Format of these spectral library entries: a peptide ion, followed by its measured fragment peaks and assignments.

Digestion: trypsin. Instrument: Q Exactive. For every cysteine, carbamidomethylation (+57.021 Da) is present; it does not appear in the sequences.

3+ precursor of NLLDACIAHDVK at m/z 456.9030
102.056 8
104.053 10
110.072 48 imm. H
120.081 28
129.102 50 y1-H2O
130.087 22 y1-NH3
132.077 15
133.043 18 imm. C(cam)
136.076 18
138.092 4
141.066 6
141.103 10
147.113 41 y1
155.118 17
157.134 14
159.077 12
173.129 7
175.119 16
183.113 35
183.150 8
184.073 4
185.129 8
187.072 6
187.144 15
197.128 12
199.046 15
199.180 20
200.140 83 a2
201.124 15
204.135 6
209.104 4
209.141 7
215.140 9
227.176 12
228.134 14 b2
229.118 22
232.075 10
234.125 4
237.136 3
237.161 4
244.167 5
246.128 6
246.181 27 y2
249.098 21
250.083 19
253.093 18
256.093 4
262.152 11
267.109 92
275.081 14
280.130 6
282.182 4
285.230 6
288.203 25
300.157 3 internal-LDA
307.166 6
324.130 19 internal-AHD
334.177 4
340.108 5
341.091 15
347.103 9 internal-DAC
352.164 4 internal-HDV
358.118 100
361.208 13 y3
369.176 6
369.323 5
377.180 3
421.715 10 y7++
423.199 7 internal-AHDV
437.215 3 internal-IAHD
439.256 6
486.307 11
487.325 6
498.268 19 y4
536.285 4
566.295 4
569.305 45 y5
587.318 12
597.248 10
668.279 13
679.381 4
682.322 4
682.384 28 y6
686.390 4
697.332 8
698.337 15
728.365 3
728.437 10
767.356 4
783.313 22
798.385 4
799.386 11
810.519 8
842.420 16 y7
891.509 5
896.389 4
913.455 10 y8
913.486 44
961.520 4
1028.484 24 y9
ID confidence: almost certain

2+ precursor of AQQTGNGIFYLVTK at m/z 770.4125
110.071 6
120.081 20 imm. F
129.066 6
129.102 35 y1-H2O
130.086 12 y1-NH3
136.076 21 imm. Y
143.118 6
147.113 26 y1
155.081 4
166.050 14
175.119 8
183.077 50 b2-NH3
183.150 6
185.092 9
199.181 8
200.103 69 b2
212.103 13
213.087 9
215.139 7
217.130 6
230.151 11 y2-H2O
234.123 4
240.098 10
248.161 65 y2
257.125 8 internal-QQ
260.197 3
277.155 6 internal-YL
283.143 7
285.157 4 internal-NGI
297.156 6
311.137 19 b3-NH3
318.181 5 internal-GIF
323.135 4
325.151 3
328.161 19 b3
343.209 9
347.229 37 y3
386.188 4
393.214 4
398.204 10
401.240 5
411.225 7
415.199 3
415.229 4
424.224 23 internal-IFY
429.210 6 b4
441.173 22
459.220 12
460.313 44 y4
472.220 8
481.245 6 internal-GIFY
491.228 8
508.253 3
509.235 18
511.296 10
523.292 6 internal-FYLV
536.247 4
537.231 3
554.258 15
583.247 4 b6-NH3
623.376 44 y5
635.280 8
653.354 8
654.311 4
662.359 5
683.316 6
700.346 5
701.328 14
718.319 4
725.887 4 y13-H2O++
735.345 11
736.337 10
748.369 3
753.357 6 b8-NH3
760.882 4
767.452 4
822.420 5
848.435 4
849.418 10
863.405 7
864.397 9
882.410 4
883.533 21 y7
940.551 44 y8
948.486 5
976.489 14
1051.506 3
1054.600 14 y9
1075.551 9
1098.509 4
1111.615 73 y10
1195.636 4 y11-NH3
1212.665 62 y11
1305.684 4
1322.714 32 y12-H2O
1323.694 31 y12-NH3
1340.718 19 y12
1538.769 100
1544.617 11
1544.861 4
ID confidence: almost certain

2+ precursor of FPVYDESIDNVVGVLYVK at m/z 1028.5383
147.112 28 y1
151.347 4
169.134 35 internal-PV-CO
171.556 6
175.087 5
175.119 18
183.149 6
185.166 4
197.129 27 internal-PV
201.125 5 internal-SI
205.593 4
217.133 48 a2
219.150 7
228.133 6
230.078 7 internal-DN
235.145 5 internal-VY-CO
244.167 4
245.129 100 b2
246.182 22 y2
249.126 6
249.160 10 internal-LY-CO
256.165 7 internal-VVG
263.139 7 internal-VY
269.126 5
270.181 6 internal-GVL
274.188 7
277.155 9 internal-LY
279.098 6 internal-YD
329.146 5 internal-DNV
344.197 36 b3
360.193 25 internal-PVY
370.208 6 internal-NVVG
378.167 7 internal-VYD
385.984 7
386.013 5
409.245 23 y3
416.411 5
433.246 5 internal-GVLY
442.478 5
475.221 27 internal-PVYD
479.268 8 a4
480.385 6
485.238 4
507.261 9 b4
522.330 37 y4
529.262 6
532.314 12
548.285 7
565.328 7
622.290 6 b5
640.797 4
673.286 5
678.420 63 y6
680.369 5
697.391 6
711.350 6
718.829 6
757.380 7
773.337 6
777.489 36 y7
836.964 6
936.399 7
943.493 7
951.446 7 b8
990.598 13 y9
1066.477 10 b9
1090.570 10
1105.626 30 y10
1176.549 10
1180.516 23 b10
1262.549 10 b11-NH3
1279.579 49 b11
1305.738 22 y12
1436.654 25
1517.779 12
1543.901 45
1550.807 15
1712.874 30 y15
1811.894 9
1865.092 9
1966.455 10
ID confidence: almost certain

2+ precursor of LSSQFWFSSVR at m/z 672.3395
142.123 5
147.113 4
155.118 3
157.097 5
159.076 2
159.092 4 imm. W
169.134 8
171.113 10
173.129 8 a2
175.119 9 y1
183.113 3 b2-H2O
183.149 5
187.072 4
187.144 12
197.129 9
199.181 2
201.123 11 b2
211.144 3
215.139 15
216.098 11
226.155 3
229.118 3
243.134 6
244.166 19
254.150 12
259.093 3
265.118 4
270.145 3 b3-H2O
272.160 8
282.145 2
285.228 11
286.140 3
293.114 3
300.155 11
303.130 3 internal-SSQ
305.182 2
316.114 4
318.178 2
326.171 5
328.129 2
334.155 3
345.156 2 internal-SQF-H2O
357.250 5
361.218 4 y3
363.166 2 internal-SQF
383.193 3
385.245 2
398.204 2 b4-H2O
399.210 3
401.203 8
415.184 3
433.204 2
446.244 4
448.252 20 y4
450.198 3 internal-SSQF
455.214 11
500.283 8
528.253 4
568.297 5
578.301 6
595.319 47 y5
613.370 7
641.337 9
677.360 3
682.380 2
684.404 14
705.354 8
740.405 4
764.374 2 y6-NH3
776.394 12
781.399 83 y6
821.466 24
827.437 8
889.479 9
910.455 2 y7-H2O
928.471 100 y7
934.547 7
937.464 2
949.477 2
1038.518 8 y8-H2O
1039.503 9 y8-NH3
1041.569 4
1056.529 13 y8
1063.587 7
1074.551 4
1089.501 10
1117.589 6
1125.544 4 y9-H2O
1133.583 6
1138.625 44
1143.557 34 y9
1145.594 23
1186.571 10
1192.631 15
1212.576 3 y10-H2O
1213.569 4 y10-NH3
1230.591 26 y10
1291.691 9
1388.755 97
1501.836 10
ID confidence: almost certain